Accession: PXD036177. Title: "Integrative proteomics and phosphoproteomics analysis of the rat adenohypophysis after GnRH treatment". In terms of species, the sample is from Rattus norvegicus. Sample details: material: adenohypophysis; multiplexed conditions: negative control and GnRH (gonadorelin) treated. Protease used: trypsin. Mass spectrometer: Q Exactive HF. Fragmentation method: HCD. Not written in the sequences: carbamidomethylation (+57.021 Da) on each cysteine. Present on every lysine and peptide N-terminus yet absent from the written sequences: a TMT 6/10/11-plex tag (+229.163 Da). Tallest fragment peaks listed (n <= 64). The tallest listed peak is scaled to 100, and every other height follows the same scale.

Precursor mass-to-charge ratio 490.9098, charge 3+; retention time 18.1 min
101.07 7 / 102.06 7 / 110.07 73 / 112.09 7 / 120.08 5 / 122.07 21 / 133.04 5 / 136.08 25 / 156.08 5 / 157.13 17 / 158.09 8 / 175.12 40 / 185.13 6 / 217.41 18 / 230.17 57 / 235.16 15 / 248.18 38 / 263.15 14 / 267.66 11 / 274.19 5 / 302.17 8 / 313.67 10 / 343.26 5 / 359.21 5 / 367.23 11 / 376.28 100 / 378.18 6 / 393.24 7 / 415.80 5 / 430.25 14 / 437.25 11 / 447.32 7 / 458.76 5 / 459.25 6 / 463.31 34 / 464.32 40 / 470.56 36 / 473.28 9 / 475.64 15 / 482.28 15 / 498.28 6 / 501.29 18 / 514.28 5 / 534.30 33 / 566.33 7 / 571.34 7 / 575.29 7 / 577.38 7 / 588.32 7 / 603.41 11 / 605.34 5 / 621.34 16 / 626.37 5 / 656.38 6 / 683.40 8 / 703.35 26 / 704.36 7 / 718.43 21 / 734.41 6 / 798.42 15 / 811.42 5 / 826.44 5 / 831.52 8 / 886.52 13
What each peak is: {"y1": 175.12, "y2": 274.19, "y3": 437.25, "y4": 534.30, "y4(2+)": 267.66, "y5": 621.34, "b1": 359.21, "b2": 430.25, "b3": 501.29, "b4": 588.32, "b5": 703.35, "y1-17": 158.09, "y5-18(2+)": 302.17, "imm. E": 102.06, "imm. R-17": 112.09, "imm. Y": 136.08, "intact tag": 230.17}
Match: EAASDM(ox)SPYVR
Reliability: 99%
PTMs: oxidation on M6; Elemental formula: C59[13C]4H100N15[15N]O22S; Monoisotopic mass: 1469.7023 Da; Precursor error: +3.6 ppm; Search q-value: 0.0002; Residues whose order the peaks leave open: none